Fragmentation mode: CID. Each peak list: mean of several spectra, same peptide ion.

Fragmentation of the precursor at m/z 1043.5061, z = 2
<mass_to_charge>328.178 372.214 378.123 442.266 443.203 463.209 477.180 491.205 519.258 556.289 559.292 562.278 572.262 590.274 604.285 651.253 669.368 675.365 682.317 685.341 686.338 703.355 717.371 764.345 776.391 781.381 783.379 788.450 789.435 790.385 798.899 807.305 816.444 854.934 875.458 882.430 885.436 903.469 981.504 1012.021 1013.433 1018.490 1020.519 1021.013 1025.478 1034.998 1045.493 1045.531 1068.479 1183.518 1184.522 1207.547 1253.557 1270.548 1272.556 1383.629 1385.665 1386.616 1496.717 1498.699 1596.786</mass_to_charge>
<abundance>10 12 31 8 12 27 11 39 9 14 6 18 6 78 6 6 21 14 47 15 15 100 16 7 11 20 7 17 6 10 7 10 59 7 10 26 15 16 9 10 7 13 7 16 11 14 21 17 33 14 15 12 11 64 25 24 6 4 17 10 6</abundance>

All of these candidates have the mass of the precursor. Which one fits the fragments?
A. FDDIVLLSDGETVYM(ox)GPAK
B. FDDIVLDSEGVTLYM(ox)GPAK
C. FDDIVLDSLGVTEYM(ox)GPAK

A

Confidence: high
Matched peaks:
| m/z | ion |
|---|---|
| 372.214 | y4+ |
| 519.258 | y5+ |
| 682.317 | y6+ |
| 781.381 | y7+ |
| 882.430 | y8+ |
| 1068.479 | y10+ |
| 1183.518 | y11+ |
| 1270.548 | y12+ |
| 1383.629 | y13+ |
| 1496.717 | y14+ |
| 854.934 | y16++ |
| 378.123 | b3+ |
| 491.205 | b4+ |
| 590.274 | b5+ |
| 703.355 | b6+ |
| 816.444 | b7+ |
| 903.469 | b8+ |
| 1018.490 | b9+ |
| 764.345 | y7-NH3+ |
| 572.262 | b5-H2O+ |
| 685.341 | b6-H2O+ |
| 463.209 | a4+ |
| 562.278 | a5+ |
| 675.365 | a6+ |
| 788.450 | a7+ |
| 1034.998 | precursor-NH3++ |
| 328.178 | int DIV |
| 443.203 | int DDIV |
| 1184.522 | y11+ isotope |